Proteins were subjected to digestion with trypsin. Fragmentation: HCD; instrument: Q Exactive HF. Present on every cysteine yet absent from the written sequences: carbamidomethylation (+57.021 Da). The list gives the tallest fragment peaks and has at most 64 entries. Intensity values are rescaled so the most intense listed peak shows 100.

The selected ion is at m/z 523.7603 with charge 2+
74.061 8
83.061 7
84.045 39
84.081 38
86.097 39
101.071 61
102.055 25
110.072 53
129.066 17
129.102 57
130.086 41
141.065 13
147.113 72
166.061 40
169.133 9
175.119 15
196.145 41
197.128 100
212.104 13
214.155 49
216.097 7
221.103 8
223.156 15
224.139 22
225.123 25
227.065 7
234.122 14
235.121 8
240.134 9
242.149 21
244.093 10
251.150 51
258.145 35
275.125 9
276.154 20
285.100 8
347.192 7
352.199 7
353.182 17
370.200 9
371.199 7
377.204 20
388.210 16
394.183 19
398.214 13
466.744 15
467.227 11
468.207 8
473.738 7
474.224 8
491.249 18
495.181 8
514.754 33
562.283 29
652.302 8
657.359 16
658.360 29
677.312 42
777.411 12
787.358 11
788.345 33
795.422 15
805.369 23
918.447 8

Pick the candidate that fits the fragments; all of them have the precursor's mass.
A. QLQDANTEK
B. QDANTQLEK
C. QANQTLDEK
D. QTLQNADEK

A fits best.

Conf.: very strong, 99%
Fragment annotation:
immonium T	74.061
immonium E-H2O	84.045
immonium K-NH3	84.081
immonium L/I	86.097
a1	101.071
immonium E	102.055
y1-H2O	129.102
y1-NH3	130.086
y1	147.113
a2	214.155
internal NT	216.097
b2-H2O	224.139
b2-NH3	225.123
b2	242.149
internal QD	244.093
y2-H2O	258.145
y2	276.154
b3-H2O	352.199
b3-NH3	353.182
y3	377.204
y7-H2O++	394.183
b4-H2O	467.227
b4-NH3	468.207
y4-NH3	474.224
y4	491.249
precursor-H2O++	514.754
y5	562.283
b6-H2O	652.302
y6	677.312
y7-H2O	787.358
y7-NH3	788.345
y7	805.369
y8	918.447